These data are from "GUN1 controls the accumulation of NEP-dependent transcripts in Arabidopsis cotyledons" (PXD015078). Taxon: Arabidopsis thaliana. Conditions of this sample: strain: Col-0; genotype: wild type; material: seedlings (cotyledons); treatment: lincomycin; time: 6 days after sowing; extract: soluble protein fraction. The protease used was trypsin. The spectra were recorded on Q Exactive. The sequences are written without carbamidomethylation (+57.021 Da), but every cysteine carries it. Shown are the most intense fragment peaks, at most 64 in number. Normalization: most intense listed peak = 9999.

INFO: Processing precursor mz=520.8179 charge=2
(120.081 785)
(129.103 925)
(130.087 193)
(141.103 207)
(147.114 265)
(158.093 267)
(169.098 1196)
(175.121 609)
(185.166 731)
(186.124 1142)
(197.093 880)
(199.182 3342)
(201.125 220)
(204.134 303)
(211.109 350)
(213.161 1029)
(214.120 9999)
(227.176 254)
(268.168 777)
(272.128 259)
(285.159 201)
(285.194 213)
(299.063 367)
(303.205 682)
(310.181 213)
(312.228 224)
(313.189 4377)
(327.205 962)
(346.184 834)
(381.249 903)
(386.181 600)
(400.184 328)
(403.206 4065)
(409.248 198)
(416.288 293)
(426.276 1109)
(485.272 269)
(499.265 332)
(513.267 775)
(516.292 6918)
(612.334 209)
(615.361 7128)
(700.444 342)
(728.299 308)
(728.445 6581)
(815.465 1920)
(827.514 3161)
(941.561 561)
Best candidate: VNVLVIGGGGR
Probability correct: 0.99
Molecular formula: C45H81N15O13 | Mass error: +7.1 ppm | Matched intensity: 77% | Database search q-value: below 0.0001 | Residues the ladder does not order: none
What each peak is:
| m/z | ion |
|---|---|
| 158.093 | y1-NH3 |
| 175.121 | y1 |
| 185.166 | internal VL-CO |
| 186.124 | a2 |
| 197.093 | b2-NH3 |
| 213.161 | internal VL |
| 214.120 | b2 |
| 285.159 | internal IGGG |
| 285.194 | a3 |
| 312.228 | internal VLV |
| 313.189 | b3 |
| 327.205 | internal NVL |
| 346.184 | y4 |
| 386.181 | y5-NH3 |
| 403.206 | y5 |
| 409.248 | b4-NH3 |
| 426.276 | b4 |
| 499.265 | y6-NH3 |
| 516.292 | y6 |
| 615.361 | y7 |
| 728.445 | y8 |
| 827.514 | y9 |
| 941.561 | y10 |